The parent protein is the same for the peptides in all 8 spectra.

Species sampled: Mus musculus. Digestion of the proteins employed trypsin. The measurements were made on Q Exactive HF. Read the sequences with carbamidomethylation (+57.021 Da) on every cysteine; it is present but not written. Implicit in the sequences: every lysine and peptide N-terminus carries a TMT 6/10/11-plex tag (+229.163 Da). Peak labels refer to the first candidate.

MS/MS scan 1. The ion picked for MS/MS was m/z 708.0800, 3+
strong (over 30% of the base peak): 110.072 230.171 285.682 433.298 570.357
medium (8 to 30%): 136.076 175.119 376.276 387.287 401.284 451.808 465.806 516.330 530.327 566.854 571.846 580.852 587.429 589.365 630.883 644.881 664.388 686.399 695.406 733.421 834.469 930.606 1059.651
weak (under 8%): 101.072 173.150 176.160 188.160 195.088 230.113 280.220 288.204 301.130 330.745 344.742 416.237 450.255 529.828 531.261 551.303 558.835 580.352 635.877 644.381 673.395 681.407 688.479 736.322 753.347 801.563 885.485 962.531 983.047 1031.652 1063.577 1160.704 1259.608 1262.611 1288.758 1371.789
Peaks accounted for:
* 376.276 = y(1) +K
* 433.298 = y(2) +G
* 570.357 = y(3) +H
* 285.682 = y(3)^2+
* 733.421 = y(4) +Y
* 834.469 = y(5) +T
* 962.531 = y(6) +Q
* 1063.577 = y(7) +T
* 587.429 = b(1) +K
* 688.479 = b(2) +T
* 344.742 = b(2)^2+
* 801.563 = b(3) +L
* 401.284 = b(3)^2+
* 930.606 = b(4) +E
* 465.806 = b(4)^2+
* 1059.651 = b(5) +E
* 530.327 = b(5)^2+
* 1160.704 = b(6) +T
* 580.852 = b(6)^2+
* 1288.758 = b(7) +Q
* 644.881 = b(7)^2+
* 695.406 = b(8)^2+ +T
* 571.846 = b(6)-18^2+
* 635.877 = b(7)-18^2+
* 1371.789 = b(8)-18
* 686.399 = b(8)-18^2+
* 1031.652 = a(5)
* 195.088 = internal HG
* 230.113 = internal TQ
* 301.130 = internal YH
* 101.072 = imm Q
* 110.072 = imm H
* 136.076 = imm Y
* 230.171 = tag ion
Best match: KTLEETQTYHGK
Est. probability: 0.99

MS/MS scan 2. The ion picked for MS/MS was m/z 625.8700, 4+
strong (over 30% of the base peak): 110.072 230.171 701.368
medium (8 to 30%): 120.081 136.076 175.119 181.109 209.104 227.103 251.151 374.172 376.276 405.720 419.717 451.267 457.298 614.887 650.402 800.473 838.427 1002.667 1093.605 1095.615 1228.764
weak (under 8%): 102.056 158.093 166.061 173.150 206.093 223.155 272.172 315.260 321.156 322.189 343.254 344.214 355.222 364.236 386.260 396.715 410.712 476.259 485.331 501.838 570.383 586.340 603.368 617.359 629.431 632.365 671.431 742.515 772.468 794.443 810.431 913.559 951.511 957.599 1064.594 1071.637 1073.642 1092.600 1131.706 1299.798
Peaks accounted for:
* 175.119 = y(1) +R
* 272.172 = y(2) +P
* 629.431 = y(3) +K
* 742.515 = y(4) +I
* 1002.667 = y(6) +FI
* 501.838 = y(6)^2+
* 1131.706 = y(7) +E
* 1228.764 = y(8) +P
* 614.887 = y(8)^2+
* 1299.798 = y(9) +A
* 650.402 = y(9)^2+
* 343.254 = b(1) +L
* 457.298 = b(2) +N
* 586.340 = b(3) +E
* 701.368 = b(4) +D
* 838.427 = b(5) +H
* 419.717 = b(5)^2+
* 951.511 = b(6) +L
* 476.259 = b(6)^2+
* 1064.594 = b(7) +L
* 158.093 = y(1)-17
* 410.712 = b(5)-18^2+
* 315.260 = a(1)
* 810.431 = a(5)
* 181.109 = internal HA-28
* 209.104 = internal HA
* 223.155 = internal HL-28
* 227.103 = internal PE
* 251.151 = internal HL
* 322.189 = internal LHA
* 364.236 = internal HLL
* 374.172 = internal PEF
* 957.599 = internal PEFIIK
* 102.056 = imm E
* 110.072 = imm H
* 120.081 = imm F
* 230.171 = tag ion
Best match: LNEDHLLHAPEFIIKPR
Est. probability: 0.99

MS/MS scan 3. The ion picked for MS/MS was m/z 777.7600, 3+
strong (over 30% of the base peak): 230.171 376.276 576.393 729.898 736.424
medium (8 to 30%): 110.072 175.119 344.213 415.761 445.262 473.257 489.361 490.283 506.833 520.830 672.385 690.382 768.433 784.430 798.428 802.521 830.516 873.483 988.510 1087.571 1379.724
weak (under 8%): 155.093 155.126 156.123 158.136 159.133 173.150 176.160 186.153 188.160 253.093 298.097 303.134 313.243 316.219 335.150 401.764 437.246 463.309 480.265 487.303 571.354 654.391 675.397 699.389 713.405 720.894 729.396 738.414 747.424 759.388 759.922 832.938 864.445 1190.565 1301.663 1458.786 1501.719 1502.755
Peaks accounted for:
* 376.276 = y(1) +K
* 489.361 = y(2) +L
* 576.393 = y(3) +S
* 736.424 = y(4) +C
* 873.483 = y(5) +H
* 437.246 = y(5)^2+
* 988.510 = y(6) +D
* 1190.565 = y(8) +SD
* 344.213 = b(1) +N
* 473.257 = b(2) +E
* 830.516 = b(3) +K
* 415.761 = b(3)^2+
* 520.830 = b(5)^2+ +PL
* 571.354 = b(6)^2+ +T
* 672.385 = b(8)^2+ +SD
* 1458.786 = b(9) +D
* 729.898 = b(9)^2+
* 798.428 = b(10)^2+ +H
* 720.894 = b(9)-18^2+
* 316.219 = a(1)
* 445.262 = a(2)
* 802.521 = a(3)
* 253.093 = internal DH
* 298.097 = internal HC
* 110.072 = imm H
* 230.171 = tag ion
Best match: NEKPLTSDDHCSLK
Est. probability: 0.99

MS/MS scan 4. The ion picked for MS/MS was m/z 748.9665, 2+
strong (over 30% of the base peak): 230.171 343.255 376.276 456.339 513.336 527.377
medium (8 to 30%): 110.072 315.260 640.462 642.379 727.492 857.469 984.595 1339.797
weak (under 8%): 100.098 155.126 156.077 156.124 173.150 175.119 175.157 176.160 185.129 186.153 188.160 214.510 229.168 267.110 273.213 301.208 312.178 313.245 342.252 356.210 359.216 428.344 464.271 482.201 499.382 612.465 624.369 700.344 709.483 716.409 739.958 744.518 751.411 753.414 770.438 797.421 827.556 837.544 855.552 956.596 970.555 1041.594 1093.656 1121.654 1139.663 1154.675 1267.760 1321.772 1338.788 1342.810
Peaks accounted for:
* 376.276 = y(1) +K
* 513.336 = y(2) +H
* 642.379 = y(3) +E
* 770.438 = y(4) +Q
* 857.469 = y(5) +S
* 970.555 = y(6) +L
* 1041.594 = y(7) +A
* 1154.675 = y(8) +L
* 343.255 = b(1) +L
* 456.339 = b(2) +L
* 527.377 = b(3) +A
* 640.462 = b(4) +L
* 727.492 = b(5) +S
* 855.552 = b(6) +Q
* 984.595 = b(7) +E
* 1121.654 = b(8) +H
* 624.369 = y(3)-18
* 753.414 = y(4)-17
* 709.483 = b(5)-18
* 837.544 = b(6)-18
* 315.260 = a(1)
* 428.344 = a(2)
* 499.382 = a(3)
* 612.465 = a(4)
* 827.556 = a(6)
* 956.596 = a(7)
* 1093.656 = a(8)
* 739.958 = prec-18^2+
* 185.129 = internal LA
* 267.110 = internal EH
* 482.201 = internal SQEH
* 110.072 = imm H
* 230.171 = tag ion
Best match: LLALSQEHK
Est. probability: 0.99

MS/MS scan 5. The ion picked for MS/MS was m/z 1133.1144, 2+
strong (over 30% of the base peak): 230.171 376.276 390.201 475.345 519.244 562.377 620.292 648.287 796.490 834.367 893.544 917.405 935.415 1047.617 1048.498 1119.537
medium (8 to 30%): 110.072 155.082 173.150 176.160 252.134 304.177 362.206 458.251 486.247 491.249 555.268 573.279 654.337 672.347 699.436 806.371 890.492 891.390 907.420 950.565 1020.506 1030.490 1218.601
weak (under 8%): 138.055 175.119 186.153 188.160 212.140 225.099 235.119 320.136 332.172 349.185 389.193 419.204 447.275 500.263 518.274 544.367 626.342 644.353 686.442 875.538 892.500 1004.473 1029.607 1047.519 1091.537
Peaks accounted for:
* 376.276 = y(1) +K
* 475.345 = y(2) +V
* 562.377 = y(3) +S
* 699.436 = y(4) +H
* 796.490 = y(5) +P
* 893.544 = y(6) +P
* 950.565 = y(7) +G
* 1047.617 = y(8) +P
* 390.201 = b(1) +C
* 519.244 = b(2) +E
* 648.287 = b(3) +E
* 834.367 = b(4) +W
* 935.415 = b(5) +T
* 1048.498 = b(6) +I
* 1119.537 = b(7) +A
* 1218.601 = b(8) +V
* 544.367 = y(3)-18
* 875.538 = y(6)-18
* 1029.607 = y(8)-18
* 917.405 = b(5)-18
* 1030.490 = b(6)-18
* 362.206 = a(1)
* 491.249 = a(2)
* 620.292 = a(3)
* 806.371 = a(4)
* 907.420 = a(5)
* 1020.506 = a(6)
* 1091.537 = a(7)
* 155.082 = internal PG
* 225.099 = internal HS
* 235.119 = internal PH
* 252.134 = internal PGP
* 332.172 = internal PPH
* 349.185 = internal PGPP
* 389.193 = internal GPPH
* 419.204 = internal PPHS
* 486.247 = internal PGPPH
* 518.274 = internal PPHSV
* 573.279 = internal PGPPHS
* 110.072 = imm H
* 230.171 = tag ion
Best match: CEEWTIAVPGPPHSVK
Est. probability: 0.99

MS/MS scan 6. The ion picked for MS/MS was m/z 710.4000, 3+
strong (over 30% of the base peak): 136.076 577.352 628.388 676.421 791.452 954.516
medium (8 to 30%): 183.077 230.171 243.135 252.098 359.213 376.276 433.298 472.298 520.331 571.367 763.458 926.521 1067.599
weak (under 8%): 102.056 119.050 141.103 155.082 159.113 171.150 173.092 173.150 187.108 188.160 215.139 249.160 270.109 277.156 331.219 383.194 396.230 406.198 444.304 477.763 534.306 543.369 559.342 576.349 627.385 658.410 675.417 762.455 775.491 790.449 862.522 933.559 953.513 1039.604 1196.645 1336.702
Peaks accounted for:
* 376.276 = y(1) +K
* 433.298 = y(2) +G
* 520.331 = y(3) +S
* 577.352 = y(4) +G
* 676.421 = y(5) +V
* 775.491 = y(6) +V
* 862.522 = y(7) +S
* 933.559 = y(8) +A
* 359.213 = b(1) +E
* 472.298 = b(2) +L
* 571.367 = b(3) +V
* 628.388 = b(4) +G
* 791.452 = b(5) +Y
* 954.516 = b(6) +Y
* 1067.599 = b(7) +I
* 1196.645 = b(8) +E
* 559.342 = y(4)-18
* 658.410 = y(5)-18
* 1336.702 = b(10)-18
* 331.219 = a(1)
* 444.304 = a(2)
* 543.369 = a(3)
* 763.458 = a(5)
* 926.521 = a(6)
* 1039.604 = a(7)
* 159.113 = internal SV-28
* 187.108 = internal SV
* 215.139 = internal IE-28
* 243.135 = internal IE
* 249.160 = internal YI-28
* 277.156 = internal YI
* 406.198 = internal YIE
* 102.056 = imm E
* 136.076 = imm Y
* 230.171 = tag ion
Best match: ELVGYYIEASVVGSGK
Est. probability: 0.90

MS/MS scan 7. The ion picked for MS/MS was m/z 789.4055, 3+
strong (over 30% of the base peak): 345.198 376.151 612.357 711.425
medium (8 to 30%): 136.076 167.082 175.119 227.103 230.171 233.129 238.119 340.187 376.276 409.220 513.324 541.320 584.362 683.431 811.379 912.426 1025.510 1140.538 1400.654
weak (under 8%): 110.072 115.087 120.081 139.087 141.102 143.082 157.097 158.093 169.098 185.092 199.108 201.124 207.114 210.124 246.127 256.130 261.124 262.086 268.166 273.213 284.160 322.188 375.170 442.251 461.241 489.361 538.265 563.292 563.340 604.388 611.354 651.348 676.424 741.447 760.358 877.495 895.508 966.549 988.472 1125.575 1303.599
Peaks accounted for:
* 175.119 = y(1) +R
* 322.188 = y(2) +F
* 409.220 = y(3) +S
* 538.265 = y(4) +E
* 651.348 = y(5) +L
* 811.379 = y(6) +C
* 912.426 = y(7) +T
* 1025.510 = y(8) +I
* 1140.538 = y(9) +D
* 1303.599 = y(10) +Y
* 1400.654 = y(11) +P
* 345.198 = b(1) +D
* 442.251 = b(2) +P
* 541.320 = b(3) +V
* 612.357 = b(4) +A
* 711.425 = b(5) +V
* 895.508 = b(7) +PS
* 966.549 = b(8) +A
* 158.093 = y(1)-17
* 261.124 = y(4)-17^2+
* 877.495 = b(7)-18
* 513.324 = a(3)
* 584.362 = a(4)
* 683.431 = a(5)
* 141.102 = internal AP-28
* 157.097 = internal PS-28
* 167.082 = internal PS-18
* 169.098 = internal AP
* 185.092 = internal PS
* 238.119 = internal PSA-18
* 256.130 = internal PSA
* 262.086 = internal TC
* 268.166 = internal PVA
* 284.160 = internal VPS
* 375.170 = internal ITC
* 376.151 = internal PYD
* 120.081 = imm F
* 136.076 = imm Y
* 230.171 = tag ion
Best match: DPVAVPSAPYDITCLESFR
Est. probability: 0.99

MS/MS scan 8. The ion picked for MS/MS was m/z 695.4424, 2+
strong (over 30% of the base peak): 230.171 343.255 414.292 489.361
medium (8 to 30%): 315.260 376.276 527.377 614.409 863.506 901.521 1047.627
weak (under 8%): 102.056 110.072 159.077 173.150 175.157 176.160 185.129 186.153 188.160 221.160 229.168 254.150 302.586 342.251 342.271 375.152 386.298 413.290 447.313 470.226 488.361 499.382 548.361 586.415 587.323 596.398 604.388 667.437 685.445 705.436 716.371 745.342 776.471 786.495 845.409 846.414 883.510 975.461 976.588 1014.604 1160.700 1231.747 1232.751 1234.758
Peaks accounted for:
* 376.276 = y(1) +K
* 489.361 = y(2) +L
* 604.388 = y(3) +D
* 705.436 = y(4) +T
* 776.471 = y(5) +A
* 863.506 = y(6) +S
* 976.588 = y(7) +L
* 1047.627 = y(8) +A
* 343.255 = b(1) +I
* 414.292 = b(2) +A
* 527.377 = b(3) +L
* 614.409 = b(4) +S
* 685.445 = b(5) +A
* 786.495 = b(6) +T
* 901.521 = b(7) +D
* 1014.604 = b(8) +L
* 596.398 = b(4)-18
* 667.437 = b(5)-18
* 883.510 = b(7)-18
* 315.260 = a(1)
* 386.298 = a(2)
* 499.382 = a(3)
* 586.415 = a(4)
* 159.077 = internal SA
* 185.129 = internal AL
* 375.152 = internal SATD
* 230.171 = tag ion
Best match: IALSATDLK
Est. probability: 0.99
Looks chimeric with: LEDEEEMNAELTAK/3 at m/z 694.02, with y(2) 447.313, y(3) 548.361, b(3) 587.323, b(4) 716.371, b(5) 845.409

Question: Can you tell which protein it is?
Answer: Myomesin-1 (Myom1, Q62234).